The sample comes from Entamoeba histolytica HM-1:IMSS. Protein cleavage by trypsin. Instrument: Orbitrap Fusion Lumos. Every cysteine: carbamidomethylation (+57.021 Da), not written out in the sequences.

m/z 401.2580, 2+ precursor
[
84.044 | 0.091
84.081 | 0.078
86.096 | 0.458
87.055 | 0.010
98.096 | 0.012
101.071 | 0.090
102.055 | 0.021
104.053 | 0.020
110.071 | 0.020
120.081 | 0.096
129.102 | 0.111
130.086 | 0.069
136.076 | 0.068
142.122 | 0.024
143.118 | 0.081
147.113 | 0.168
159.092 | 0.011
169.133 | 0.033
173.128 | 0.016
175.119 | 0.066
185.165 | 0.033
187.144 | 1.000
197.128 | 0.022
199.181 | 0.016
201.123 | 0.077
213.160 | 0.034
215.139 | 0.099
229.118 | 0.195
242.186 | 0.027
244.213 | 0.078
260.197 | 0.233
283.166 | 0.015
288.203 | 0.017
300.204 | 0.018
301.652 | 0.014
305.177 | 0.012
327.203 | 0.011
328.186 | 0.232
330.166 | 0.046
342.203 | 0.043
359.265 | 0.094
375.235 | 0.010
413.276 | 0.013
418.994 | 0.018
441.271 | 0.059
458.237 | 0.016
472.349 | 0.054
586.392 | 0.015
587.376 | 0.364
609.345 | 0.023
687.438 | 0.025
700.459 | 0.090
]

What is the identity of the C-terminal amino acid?
Lysine (K).

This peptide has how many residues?
Residues: 7.

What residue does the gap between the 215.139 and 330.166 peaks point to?
Gap 115.027: aspartate (D), residue mass 115.027.

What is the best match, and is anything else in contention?
TLDIVIK
Probability: 0.99

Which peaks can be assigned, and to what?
{"imm K-NH3": 84.081, "imm L/I": 86.096, "y1-H2O": 129.102, "y1-NH3": 130.086, "y1": 147.113, "int. IV-CO": 185.165, "a2": 187.144, "b2-H2O": 197.128, "int. LD-CO": 201.123, "int. IV": 213.160, "b2": 215.139, "int. LD": 229.118, "y2-H2O": 242.186, "y2": 260.197, "int. DIV": 328.186, "b3": 330.166, "int. LDI": 342.203, "y3": 359.265, "int. LDIV": 441.271, "y4": 472.349, "y5": 587.376, "y6": 700.459}

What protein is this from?
Acetyl-CoA synthetase, putative (EHI_178960, C4LUV9), residues 362 to 368.

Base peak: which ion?
The annotation at m/z 187.144 is a2, which stands for the first 2 residues (TL), charge 1+, minus CO.

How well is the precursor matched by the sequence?
Against the calculated m/z of 401.2577, the error is +0.9 ppm.